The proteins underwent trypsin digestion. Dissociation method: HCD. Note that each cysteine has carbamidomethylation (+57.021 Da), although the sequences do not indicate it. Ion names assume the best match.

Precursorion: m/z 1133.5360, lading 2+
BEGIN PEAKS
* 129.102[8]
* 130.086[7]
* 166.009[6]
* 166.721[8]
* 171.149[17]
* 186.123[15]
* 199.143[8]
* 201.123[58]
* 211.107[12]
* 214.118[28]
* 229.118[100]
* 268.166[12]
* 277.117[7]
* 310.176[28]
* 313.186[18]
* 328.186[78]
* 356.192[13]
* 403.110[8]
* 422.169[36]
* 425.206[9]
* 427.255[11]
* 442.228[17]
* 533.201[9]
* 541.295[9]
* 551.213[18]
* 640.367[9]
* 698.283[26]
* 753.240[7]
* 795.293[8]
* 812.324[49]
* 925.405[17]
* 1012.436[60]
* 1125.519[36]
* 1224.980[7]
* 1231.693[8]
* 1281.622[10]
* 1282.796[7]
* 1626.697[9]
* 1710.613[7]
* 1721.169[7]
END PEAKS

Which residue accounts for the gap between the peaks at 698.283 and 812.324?
Observed 114.041, residue mass 114.043, matched to asparagine (N).

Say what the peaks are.
229.118 -> b2 | 328.186 -> b3 | 1012.436 -> y8 | 201.123 -> a2 | 812.324 -> y6 | 1125.519 -> y9 | 422.169 -> y3 | 214.118 -> int. VN | 310.176 -> b3-H2O | 698.283 -> y5 | 313.186 -> int. VVN | 551.213 -> y4 | 925.405 -> y7 | 171.149 -> int. VV-CO | 186.123 -> int. VN-CO | 211.107 -> b2-H2O | 427.255 -> b4 | 1281.622 -> y11 | 533.201 -> y4-H2O | 1626.697 -> y14 | 640.367 -> b6 | 541.295 -> b5 | 199.143 -> int. VV | 129.102 -> y1-H2O | 795.293 -> y6-NH3 | 403.110 -> int. DDDG | 130.086 -> y1-NH3 | 277.117 -> int. FE

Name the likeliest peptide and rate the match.
EVVVNVDDDGVISLNFECDK
Estimated probability: 0.99
Competing matches: nothing close

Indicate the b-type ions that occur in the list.
b2, b3, b4, b5 and b6.

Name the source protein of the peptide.
Myomesin-1 (MYOM1, P52179), residues 1143 to 1162.

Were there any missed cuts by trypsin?
None.

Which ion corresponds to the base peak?
The signal at m/z 229.118 corresponds to b2, namely the first 2 residues (EV), charge 1+.